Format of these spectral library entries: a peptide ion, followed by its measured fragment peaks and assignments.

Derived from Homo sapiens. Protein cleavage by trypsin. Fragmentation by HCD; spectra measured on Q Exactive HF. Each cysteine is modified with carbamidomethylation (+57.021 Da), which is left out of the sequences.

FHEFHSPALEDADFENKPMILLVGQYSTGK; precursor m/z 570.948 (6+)
-----
1178.522 <8>
1088.545 <7>
1066.510 <7> [b9]
975.467 <8>
953.418 <13> [b8]
952.509 <8> [y9]
860.435 <9>
839.428 <21> [y8]
785.344 <18> [b6]
748.833 <16> [b13++]
740.361 <60> [y7]
723.336 <15> [y7-NH3]
691.319 <12> [b12++]
683.339 <8> [y6]
670.303 <7>
666.315 <12> [y6-NH3]
655.796 <33> [b11++]
646.789 <9> [b11-H2O++]
646.369 <7> [y12-H2O++]
598.281 <22> [b10++]
555.281 <36> [y5]
533.760 <24> [b9++]
526.253 <9> [PALED internal]
519.764 <16>
477.218 <53> [b8++]
463.220 <7>
414.179 <20> [b3]
393.174 <7> [b6++]
392.216 <44> [y4]
342.187 <12> [PMI internal]
333.167 <9> [y6-H2O++]
305.184 <34> [y3]
285.135 <45> [b2]
268.110 <16>
257.140 <10> [a2]
235.109 <8>
229.102 <20> [PM internal]
227.176 <12> [IL internal]
226.120 <9>
204.135 <36> [y2]
201.106 <7> [PM-CO internal]
199.182 <20> [IL-CO internal]
186.124 <11> [y2-H2O]
186.089 <19> [GQ internal]
185.166 <16>
169.098 <10> [PA internal]
169.062 <7>
166.062 <8>
159.092 <7>
159.077 <12> [TG internal]
157.098 <7> [VG internal]
153.103 <7>
147.113 <16> [y1]
141.103 <7> [PA-CO internal]
141.066 <7> [TG-H2O internal]
136.076 <86> [immonium Y]
130.087 <8> [y1-NH3]
129.103 <44> [y1-H2O]
129.067 <9>
120.082 <100> [immonium F]
110.072 <30> [immonium H]
103.055 <7>
102.056 <25> [immonium E]
101.072 <18> [immonium Q]
-----
Confidence in the match: very high

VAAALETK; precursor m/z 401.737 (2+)
-----
700.436 <2>
688.369 <4>
673.410 <3>
644.369 <4>
643.419 <2>
632.364 <14> [y6]
624.267 <3>
617.332 <5>
602.372 <5>
572.379 <3>
561.327 <14> [y5]
489.288 <10>
488.284 <7>
473.310 <3>
411.158 <4>
386.173 <4>
377.207 <4> [y3]
377.167 <4>
375.200 <3>
360.226 <2>
359.649 <3>
359.194 <6> [y3-H2O]
322.693 <3>
314.174 <3> [ALE internal]
313.189 <3> [b4]
262.120 <3>
256.168 <4> [AAL internal]
248.162 <23> [y2]
246.158 <9>
244.166 <5>
243.135 <3> [LE internal]
242.152 <6> [b3]
230.151 <4> [y2-H2O]
230.115 <3>
228.135 <6>
214.156 <18> [a3]
213.088 <2>
211.145 <2>
200.104 <9>
197.130 <5>
185.130 <12> [AL internal]
185.104 <3>
183.150 <2>
175.120 <15>
169.135 <6>
159.077 <12>
158.093 <5>
157.134 <17> [AL-CO internal]
155.082 <6>
147.114 <13> [y1]
143.119 <100> [a2]
141.139 <3>
136.077 <3>
131.082 <7>
130.087 <7> [y1-NH3]
129.103 <18> [y1-H2O]
129.067 <10>
120.082 <25>
116.072 <3>
115.087 <4>
113.072 <5>
112.088 <2>
110.072 <4>
101.072 <10>
-----
Confidence in the match: very high